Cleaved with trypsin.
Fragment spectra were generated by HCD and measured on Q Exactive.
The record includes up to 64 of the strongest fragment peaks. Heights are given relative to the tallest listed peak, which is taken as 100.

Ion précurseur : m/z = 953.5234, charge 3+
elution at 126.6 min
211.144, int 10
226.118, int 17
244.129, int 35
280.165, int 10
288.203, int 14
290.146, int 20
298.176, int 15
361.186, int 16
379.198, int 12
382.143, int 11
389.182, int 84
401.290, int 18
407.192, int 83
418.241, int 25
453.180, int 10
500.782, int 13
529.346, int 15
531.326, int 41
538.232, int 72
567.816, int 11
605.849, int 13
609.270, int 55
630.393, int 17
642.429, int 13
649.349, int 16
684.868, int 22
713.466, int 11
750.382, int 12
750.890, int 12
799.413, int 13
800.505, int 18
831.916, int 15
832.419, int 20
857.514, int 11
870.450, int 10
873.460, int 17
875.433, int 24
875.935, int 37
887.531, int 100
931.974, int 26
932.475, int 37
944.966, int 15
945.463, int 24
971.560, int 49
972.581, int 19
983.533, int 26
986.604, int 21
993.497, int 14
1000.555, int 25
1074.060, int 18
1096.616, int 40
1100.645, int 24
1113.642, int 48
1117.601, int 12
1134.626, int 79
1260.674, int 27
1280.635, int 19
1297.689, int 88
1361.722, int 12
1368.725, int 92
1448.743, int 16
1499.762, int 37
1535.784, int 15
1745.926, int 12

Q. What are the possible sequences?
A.
#1 QGSPPHVIAILPLSSTC(cam)NVSSALQLLR (near certain, 99%)

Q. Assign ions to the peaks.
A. [(887.531, "y8"), (1113.642, "b11"), (1096.616, "b11-17"), (1260.674, "y11"), (983.533, "b10-17"), (1000.555, "b10"), (1100.645, "y10"), (986.604, "y9"), (401.290, "y3"), (800.505, "y7"), (873.460, "y16(2+)"), (1448.743, "y13"), (1535.784, "y14"), (529.346, "y4"), (298.176, "internal PLS"), (288.203, "y2"), (605.849, "b12(2+)"), (500.782, "b10(2+)"), (642.429, "y5"), (799.413, "b8-17"), (1745.926, "y16"), (1361.722, "y12"), (713.466, "y6"), (870.450, "b9-17"), (280.165, "internal PLS-18")]